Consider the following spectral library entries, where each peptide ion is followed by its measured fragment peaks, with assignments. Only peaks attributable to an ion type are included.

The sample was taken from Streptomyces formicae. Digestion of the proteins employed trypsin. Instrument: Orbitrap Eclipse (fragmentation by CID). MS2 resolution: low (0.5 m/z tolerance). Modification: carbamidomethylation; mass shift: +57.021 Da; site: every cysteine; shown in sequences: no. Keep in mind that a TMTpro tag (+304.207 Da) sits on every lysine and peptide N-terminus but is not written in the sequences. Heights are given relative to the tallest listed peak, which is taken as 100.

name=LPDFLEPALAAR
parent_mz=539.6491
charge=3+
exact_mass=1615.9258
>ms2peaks
246.09 3 "y2"
299.71 42 "y6^2"
317.19 7 "y3"
364.17 8 "y7^2"
389.21 8 "b4^2"
418.30 6 "b1"
419.29 1 "b1 M+1"
420.67 3 "y8^2"
430.25 6 "y4"
445.75 58 "b5^2"
494.24 2 "y9^2"
510.29 79 "b6^2"
594.34 3 "b8^2"
598.34 100 "y6"
599.31 23 "y6 M+1"
630.40 6 "b3"
650.86 7 "b9^2"
686.32 5 "b10^2"
727.42 19 "y7"
728.42 4 "y7 M+1"
777.46 28 "b4"
778.40 6 "b4 M+1"
840.46 2 "y8"
890.50 8 "b5"
891.51 3 "b5 M+1"
1019.63 17 "b6"
1020.52 6 "b6 M+1"
Confidence in the match: confident, 99%